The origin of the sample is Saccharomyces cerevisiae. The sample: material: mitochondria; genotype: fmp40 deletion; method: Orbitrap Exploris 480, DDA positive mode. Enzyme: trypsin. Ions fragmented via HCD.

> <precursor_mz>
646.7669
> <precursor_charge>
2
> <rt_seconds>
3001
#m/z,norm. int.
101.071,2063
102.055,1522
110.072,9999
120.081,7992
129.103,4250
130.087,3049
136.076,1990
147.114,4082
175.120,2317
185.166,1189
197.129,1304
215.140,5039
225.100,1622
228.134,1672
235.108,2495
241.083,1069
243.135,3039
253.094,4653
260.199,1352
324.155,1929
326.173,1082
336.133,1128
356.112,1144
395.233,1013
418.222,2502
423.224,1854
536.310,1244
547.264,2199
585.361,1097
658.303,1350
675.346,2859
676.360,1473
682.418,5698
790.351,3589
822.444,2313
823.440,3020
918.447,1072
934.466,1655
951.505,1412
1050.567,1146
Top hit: (pyro)-QEDFDQEGWR (confidence 99%)
Molecular formula: C56H73N15O21; Explained intensity: 25%; Bonds covered: 6 of 9; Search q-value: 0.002; Protein match: Presequence protease, mitochondrial (CYM1, P32898); Position in protein: 154-163; Organism: Saccharomyces cerevisiae; Order not shown by the fragments: Q1-E2, D5-Q6, G8-W9
Fragment ions:
101.071: Q immonium
102.055: E immonium
120.081: F immonium
175.120: y1
241.083: b2
356.112: b3
418.222: y3
547.264: y4
658.303: y5-17
790.351: y6